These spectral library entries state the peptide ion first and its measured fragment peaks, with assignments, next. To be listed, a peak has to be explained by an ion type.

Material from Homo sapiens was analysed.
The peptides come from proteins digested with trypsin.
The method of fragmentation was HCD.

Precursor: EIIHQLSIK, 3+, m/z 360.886
• 110.072,0.316 = H immonium
• 129.103,0.251 = y1-18
• 130.087,0.328 = y1-17
• 147.113,0.474 = y1
• 215.140,0.144 = a2
• 223.156,0.077 = internal IH-28
• 225.125,0.067 = b2-18
• 251.151,0.334 = internal IH
• 260.198,0.102 = y2
• 266.126,0.171 = internal HQ
• 347.230,0.247 = y3
• 354.214,0.044 = y6-18(2+)
• 354.707,0.046 = y6-17(2+)
• 363.220,1.000 = y6(2+)
• 379.209,0.152 = internal IHQ
• 411.249,0.180 = y7-17(2+)
• 419.762,0.381 = y7(2+)
• 460.315,0.114 = y4
• 466.242,0.083 = internal HQLS
• 475.268,0.137 = b4-18
• 492.294,0.127 = internal IIHQ
• 570.363,0.070 = y5-18
• 571.348,0.205 = y5-17
• 588.373,0.279 = y5
• 603.327,0.169 = b5-18
• 725.434,0.121 = y6
Probability correct: 99%